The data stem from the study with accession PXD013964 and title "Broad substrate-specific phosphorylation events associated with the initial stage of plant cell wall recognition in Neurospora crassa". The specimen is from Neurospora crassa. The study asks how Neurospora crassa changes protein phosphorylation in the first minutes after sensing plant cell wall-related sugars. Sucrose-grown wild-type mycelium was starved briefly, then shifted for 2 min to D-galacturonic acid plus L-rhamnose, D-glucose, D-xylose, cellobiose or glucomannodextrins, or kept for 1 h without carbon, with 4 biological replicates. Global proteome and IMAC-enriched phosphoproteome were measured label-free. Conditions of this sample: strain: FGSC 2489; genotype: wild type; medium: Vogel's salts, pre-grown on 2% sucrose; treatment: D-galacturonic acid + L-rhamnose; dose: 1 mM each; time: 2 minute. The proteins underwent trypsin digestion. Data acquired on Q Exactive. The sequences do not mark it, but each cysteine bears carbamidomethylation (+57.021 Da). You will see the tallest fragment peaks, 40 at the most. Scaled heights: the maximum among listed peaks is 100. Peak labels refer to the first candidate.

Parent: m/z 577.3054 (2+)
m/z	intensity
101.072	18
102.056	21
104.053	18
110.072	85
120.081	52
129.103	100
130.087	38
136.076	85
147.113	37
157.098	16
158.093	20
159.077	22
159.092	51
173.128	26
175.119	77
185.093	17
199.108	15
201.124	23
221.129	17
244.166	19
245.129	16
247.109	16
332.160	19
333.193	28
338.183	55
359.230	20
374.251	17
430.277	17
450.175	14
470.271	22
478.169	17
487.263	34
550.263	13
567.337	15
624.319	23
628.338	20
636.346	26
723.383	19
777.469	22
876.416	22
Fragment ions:
mz,ion
175.119,y1 +R
333.193,y3 +TG
487.263,y5 +PG
624.319,y6 +H
723.383,y7 +V
185.093,b2 +SP
332.160,b3 +F
158.093,y1-NH3
157.098,a2
110.072,immonium H
120.081,immonium F
Peptide call: SPFVVHPGTGR
Confidence: 0.90
Close rivals: none close
PTMs: none | Chemical formula: C52H80N16O14 | Theoretical neutral mass: 1152.6040 Da | Bonds covered: 7 of 10 | From protein: DNA primase (NCU02232, Q7S4G2) | Position in protein: 466-476 | Observed mass: 1152.596 Da